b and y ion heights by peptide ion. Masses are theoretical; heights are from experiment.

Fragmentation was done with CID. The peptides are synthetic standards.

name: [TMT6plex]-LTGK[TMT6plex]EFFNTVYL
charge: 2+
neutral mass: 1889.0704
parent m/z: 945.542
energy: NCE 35
No.	ProductMz	Relative	annotation
1	343.254	2	b1
2	444.302	1	b2
3	567.850	4	b6(2+)
4	641.384	7	b7(2+)
5	698.405	17	b8(2+)
6	748.929	71	b9(2+)
7	798.464	100	b10(2+)
8	858.581	3	b4
9	879.995	62	b11(2+)
10	987.624	3	b5
11	1134.692	3	b6
12	1281.761	2	b7
13	1395.804	2	b8
14	1446.783	1	y10
15	1547.831	2	y11

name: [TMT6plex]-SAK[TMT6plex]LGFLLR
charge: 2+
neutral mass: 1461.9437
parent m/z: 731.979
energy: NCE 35
No.	ProductMz	Relative	annotation
1	288.203	4	y2
2	317.202	12	b1
3	359.734	2	y6(2+)
4	388.239	5	b2
5	401.287	5	y3
6	429.794	8	b4(2+)
7	458.305	8	b5(2+)
8	531.839	39	b6(2+)
9	538.363	8	y7(2+)
10	548.355	5	y4
11	573.882	38	y8(2+)
12	588.381	100	b7(2+)
13	605.377	28	y5
14	644.923	79	b8(2+)
15	745.497	24	b3
16	858.581	14	b4
17	915.603	9	b5
18	1062.671	18	b6
19	1075.719	16	y7
20	1146.756	20	y8
21	1175.755	25	b7
22	1288.839	88	b8

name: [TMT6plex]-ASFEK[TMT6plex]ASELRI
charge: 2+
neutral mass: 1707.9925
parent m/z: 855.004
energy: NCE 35
No.	ProductMz	Relative	annotation
1	288.203	16	y2
2	301.207	8	b1
3	388.239	7	b2
4	401.287	48	y3
5	511.308	4	b5(2+)
6	523.332	5	y7(2+)
7	530.330	3	y4
8	535.308	4	b3
9	546.826	5	b6(2+)
10	587.853	4	y8(2+)
11	590.342	4	b7(2+)
12	617.362	7	y5
13	654.864	18	b8(2+)
14	661.388	8	y9(2+)
15	664.350	27	b4
16	688.399	9	y6
17	704.904	13	y10(2+)
18	711.406	19	b9(2+)
19	789.456	100	b10(2+)
20	1021.608	9	b5
21	1045.657	26	y7
22	1092.645	10	b6
23	1174.699	7	y8
24	1179.677	7	b7
25	1308.720	60	b8
26	1321.768	5	y9
27	1408.800	13	y10
28	1421.804	5	b9

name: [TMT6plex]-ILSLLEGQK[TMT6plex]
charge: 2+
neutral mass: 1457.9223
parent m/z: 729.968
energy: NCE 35
No.	ProductMz	Relative	annotation
1	343.254	51	b1
2	376.276	28	y1
3	456.338	42	b2
4	504.334	10	y2
5	543.370	40	b3
6	561.356	100	y3
7	656.454	42	b4
8	690.398	55	y4
9	769.539	46	b5
10	803.482	56	y5
11	898.581	72	b6
12	916.567	29	y6
13	955.603	12	b7
14	1003.599	66	y7
15	1083.661	17	b8
16	1116.683	73	y8

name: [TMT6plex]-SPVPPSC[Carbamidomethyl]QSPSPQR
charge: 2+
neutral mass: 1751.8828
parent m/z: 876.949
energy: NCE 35
No.	ProductMz	Relative	annotation
1	317.202	18	b1
2	400.230	2	y3
3	414.255	2	b2
4	513.323	41	b3
5	572.264	3	y10(2+)
6	584.315	7	y5
7	620.791	60	y11(2+)
8	671.347	5	y6
9	718.851	2	y13(2+)
10	794.461	2	b6
11	799.406	3	y7
12	954.492	1	b7
13	959.436	3	y8
14	1046.468	4	y9
15	1082.550	3	b8
16	1143.521	11	y10
17	1169.582	6	b9
18	1240.574	100	y11
19	1339.642	2	y12
20	1353.667	4	b11
21	1436.695	44	y13
22	1578.778	2	b13

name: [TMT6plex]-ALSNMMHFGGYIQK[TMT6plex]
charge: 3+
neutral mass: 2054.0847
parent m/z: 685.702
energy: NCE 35
No.	ProductMz	Relative	annotation
1	301.207	2	b1
2	376.276	23	y1
3	414.291	2	b2
4	501.323	4	b3
5	504.334	57	y2
6	507.757	77	b7(2+)
7	521.300	6	y7(2+)
8	581.291	60	b8(2+)
9	589.830	47	y8(2+)
10	609.802	51	b9(2+)
11	615.366	21	b4
12	617.418	72	y3
13	638.312	66	b10(2+)
14	655.350	38	y9(2+)
15	719.844	70	b11(2+)
16	720.870	15	y10(2+)
17	746.407	38	b5
18	776.386	51	b12(2+)
19	780.482	23	y4
20	821.408	2	y12(2+)
21	837.503	32	y5
22	840.415	28	b13(2+)
23	877.447	100	b6
24	894.525	100	y6
25	1014.506	15	b7
26	1041.593	51	y7
27	1178.652	6	y8

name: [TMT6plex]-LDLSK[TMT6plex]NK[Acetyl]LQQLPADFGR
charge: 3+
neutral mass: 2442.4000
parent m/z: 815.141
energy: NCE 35
No.	ProductMz	Relative	annotation
1	331.666	1	y6(2+)
2	343.254	4	b1
3	379.209	49	y3
4	458.281	25	b2
5	494.236	1	y4
6	508.331	2	b5(2+)
7	516.267	2	y9(2+)
8	565.273	7	y5
9	571.365	6	b3
10	572.809	1	y10(2+)
11	650.405	19	b7(2+)
12	658.397	1	b4
13	662.326	45	y6
14	706.948	26	b8(2+)
15	770.977	42	b9(2+)
16	775.410	13	y7
17	835.006	60	b10(2+)
18	891.548	70	b11(2+)
19	893.512	6	y13(2+)
20	903.468	2	y8
21	937.028	3	y14(2+)
22	940.074	3	b12(2+)
23	975.593	7	b13(2+)
24	993.570	24	y15(2+)
25	1015.655	8	b5
26	1031.527	9	y9
27	1033.107	100	b14(2+)
28	1051.084	7	y16(2+)
29	1106.641	1	b15(2+)
30	1129.698	4	b6
31	1135.151	9	b16(2+)
32	1144.611	33	y10
33	1299.804	1	b7
34	1412.888	4	b8
35	1428.759	3	y12
36	1540.946	1	b9
37	1782.089	1	b11